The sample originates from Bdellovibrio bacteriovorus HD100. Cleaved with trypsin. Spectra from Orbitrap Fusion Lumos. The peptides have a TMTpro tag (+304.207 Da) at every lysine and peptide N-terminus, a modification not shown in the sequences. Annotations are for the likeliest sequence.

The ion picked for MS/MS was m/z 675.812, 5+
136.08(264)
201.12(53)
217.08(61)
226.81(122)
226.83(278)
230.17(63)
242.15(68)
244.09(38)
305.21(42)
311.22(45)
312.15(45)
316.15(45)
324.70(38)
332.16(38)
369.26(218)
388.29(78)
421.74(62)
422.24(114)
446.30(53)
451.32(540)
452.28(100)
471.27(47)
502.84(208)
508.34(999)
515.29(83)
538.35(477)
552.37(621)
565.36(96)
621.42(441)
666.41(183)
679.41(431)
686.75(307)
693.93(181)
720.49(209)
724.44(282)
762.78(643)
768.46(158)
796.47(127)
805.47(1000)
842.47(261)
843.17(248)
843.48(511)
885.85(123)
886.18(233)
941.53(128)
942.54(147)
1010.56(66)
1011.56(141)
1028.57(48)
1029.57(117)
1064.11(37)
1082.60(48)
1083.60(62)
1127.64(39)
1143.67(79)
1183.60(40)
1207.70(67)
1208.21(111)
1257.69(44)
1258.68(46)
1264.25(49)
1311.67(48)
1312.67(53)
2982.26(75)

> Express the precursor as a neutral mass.
3374.024 Da, i.e. (m/z − 1.00728) × 5.

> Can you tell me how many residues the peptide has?
The peptide has 23 residues.

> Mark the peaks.
y1 +K = 451.32, y2 +G = 508.34, y3 +L = 621.42, y3²⁺ = 311.22, y4 +V = 720.49, b1²⁺ +K = 369.26, b3²⁺ +PG = 446.30, b4²⁺ +L = 502.84, b5²⁺ +V = 552.37, b8²⁺ +PAD = 693.93, b14³⁺ = 686.75, b15³⁺ +I = 724.44, b16²⁺ +D = 1143.67, b16³⁺ = 762.78, b17²⁺ +Q = 1207.70, b17³⁺ = 805.47, b18²⁺ +L = 1264.25, b18³⁺ = 843.17, b19³⁺ +Q = 885.85, y18-H2O²⁺ = 1127.64, int(QL) = 242.15, int(DQ) = 244.09, Y immonium = 136.08, whole tag = 305.21, b19³⁺+i = 886.18, b17²⁺+i = 1208.21

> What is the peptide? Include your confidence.
KPGLVPADIYRPAAIDQLQVLGK
Match confidence: 99%
Alternatives: none close
Another precursor seems to contribute: FLNYVSLDTQSK [z=3] - y2 = 538.35, b2 = 565.36, y3 = 666.41, b3 = 679.41, b4 = 842.47, b5 = 941.53, b6 = 1028.57, y7 = 1082.60